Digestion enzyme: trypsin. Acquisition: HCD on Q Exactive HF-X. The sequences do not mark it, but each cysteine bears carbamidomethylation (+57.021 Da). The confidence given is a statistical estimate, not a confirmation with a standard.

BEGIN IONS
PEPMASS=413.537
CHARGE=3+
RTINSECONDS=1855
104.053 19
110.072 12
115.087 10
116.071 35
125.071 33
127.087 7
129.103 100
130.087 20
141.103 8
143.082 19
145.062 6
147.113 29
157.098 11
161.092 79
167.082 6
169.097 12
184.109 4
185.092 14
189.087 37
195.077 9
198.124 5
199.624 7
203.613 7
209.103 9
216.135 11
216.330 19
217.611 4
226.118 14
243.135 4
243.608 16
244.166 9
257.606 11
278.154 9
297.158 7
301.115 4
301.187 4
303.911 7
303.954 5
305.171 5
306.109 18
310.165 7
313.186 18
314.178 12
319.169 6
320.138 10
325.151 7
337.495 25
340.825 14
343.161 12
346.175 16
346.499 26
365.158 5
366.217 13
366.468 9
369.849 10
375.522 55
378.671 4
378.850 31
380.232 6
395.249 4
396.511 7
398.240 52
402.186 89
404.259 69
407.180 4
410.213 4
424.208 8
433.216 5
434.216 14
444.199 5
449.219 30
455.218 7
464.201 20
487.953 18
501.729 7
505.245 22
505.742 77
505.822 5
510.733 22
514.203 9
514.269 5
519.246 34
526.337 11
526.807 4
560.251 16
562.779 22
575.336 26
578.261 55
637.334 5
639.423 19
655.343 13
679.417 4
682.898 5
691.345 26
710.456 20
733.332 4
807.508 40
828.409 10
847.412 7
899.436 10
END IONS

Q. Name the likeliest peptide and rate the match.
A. NPQAHIEGNMK (prob. 99%)

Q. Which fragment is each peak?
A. 129.10 -> y1-H2O, 505.74 -> y9-NH3++, 578.26 -> y5, 375.52 -> y10+++, 449.22 -> y4, 147.11 -> y1, 691.35 -> y6, 562.78 -> y10++, 505.25 -> y9-H2O++, 130.09 -> y1-NH3, 104.05 -> immonium M, 560.25 -> y5-H2O, 346.18 -> y6++, 434.22 -> internal PQAH, 110.07 -> immonium H, 828.41 -> y7, 899.44 -> y8, 278.15 -> y2, 195.08 -> b2-NH3, 424.21 -> b8++, 297.16 -> internal PQA, 847.41 -> b8, 301.12 -> internal EGN, 184.11 -> a2
Likely also present: TSPSKPSSAPALKPGPK (4+, m/z 413.24): 189.09 -> b2, 244.17 -> y2, 301.19 -> y3, 398.24 -> y4, 526.34 -> y5, 639.42 -> y6, 710.46 -> y7, 807.51 -> y8